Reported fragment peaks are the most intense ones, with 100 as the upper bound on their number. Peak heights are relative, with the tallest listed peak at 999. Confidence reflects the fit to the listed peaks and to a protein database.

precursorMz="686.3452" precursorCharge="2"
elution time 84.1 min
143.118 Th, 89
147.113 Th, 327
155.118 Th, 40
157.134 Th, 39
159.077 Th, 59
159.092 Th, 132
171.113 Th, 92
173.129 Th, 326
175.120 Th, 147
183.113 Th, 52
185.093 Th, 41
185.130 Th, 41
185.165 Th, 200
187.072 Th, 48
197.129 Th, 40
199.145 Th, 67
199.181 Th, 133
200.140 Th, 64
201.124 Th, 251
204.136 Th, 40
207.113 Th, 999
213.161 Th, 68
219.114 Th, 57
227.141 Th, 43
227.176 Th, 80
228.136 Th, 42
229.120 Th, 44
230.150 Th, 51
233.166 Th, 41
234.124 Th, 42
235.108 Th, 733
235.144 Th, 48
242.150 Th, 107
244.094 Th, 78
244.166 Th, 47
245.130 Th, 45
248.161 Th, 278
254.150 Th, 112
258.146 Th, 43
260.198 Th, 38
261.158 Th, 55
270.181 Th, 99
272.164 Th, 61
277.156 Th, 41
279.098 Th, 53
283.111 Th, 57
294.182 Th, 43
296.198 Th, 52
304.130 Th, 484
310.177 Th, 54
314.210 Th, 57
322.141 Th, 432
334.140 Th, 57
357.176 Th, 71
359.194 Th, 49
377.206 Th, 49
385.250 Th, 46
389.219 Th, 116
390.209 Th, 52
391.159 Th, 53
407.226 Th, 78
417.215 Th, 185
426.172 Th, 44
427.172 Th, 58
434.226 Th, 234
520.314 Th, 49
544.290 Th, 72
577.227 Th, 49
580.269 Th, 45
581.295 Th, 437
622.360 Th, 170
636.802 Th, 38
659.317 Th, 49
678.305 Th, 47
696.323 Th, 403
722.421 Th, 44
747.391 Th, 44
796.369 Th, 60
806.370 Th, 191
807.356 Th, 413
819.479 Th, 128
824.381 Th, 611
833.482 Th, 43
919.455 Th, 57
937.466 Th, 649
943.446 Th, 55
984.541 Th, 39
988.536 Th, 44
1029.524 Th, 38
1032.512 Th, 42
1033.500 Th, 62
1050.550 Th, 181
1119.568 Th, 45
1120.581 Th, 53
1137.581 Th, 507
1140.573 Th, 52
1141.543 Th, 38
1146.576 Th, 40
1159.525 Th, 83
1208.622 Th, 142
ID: YASLIQDFGETK
Reliability: very strong
Other contenders: none
Explained intensity: 71%
Cleavages seen: 11 of 11
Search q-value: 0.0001
Neutral mass: 1370.676 Da
Stretches of unproven order: none
Peaks accounted for:
147.113	y1
248.161	y2
377.206	y3
434.226	y4
581.295	y5
696.323	y6
824.381	y7
937.466	y8
1050.550	y9
1137.581	y10
1208.622	y11
235.108	b2
322.141	b3
230.150	y2-H2O
359.194	y3-H2O
678.305	y6-H2O
806.370	y7-H2O
807.356	y7-NH3
919.455	y8-H2O
1119.568	y10-H2O
304.130	b3-H2O
417.215	b4-H2O
207.113	a2
159.077	AS internal
173.129	SL-CO internal
183.113	SL-H2O internal
187.072	GE internal
199.181	LI-CO internal
201.124	SL internal
227.176	LI internal
242.150	IQ internal
244.094	QD internal
254.150	ASL-H2O internal
272.164	ASL internal
296.198	SLI-H2O internal
314.210	SLI internal
334.140	FGE internal
357.176	IQD internal
1120.581	y10-H2O 13C

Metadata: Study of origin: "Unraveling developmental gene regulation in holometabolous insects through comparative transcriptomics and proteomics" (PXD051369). Derived from Bombyx mori. Sample details: material: whole animal; time: pupa, day 3 post-pupation; stage: pupa. The protease used was trypsin. The instrument in this experiment was Orbitrap Exploris 480; ions were fragmented by HCD.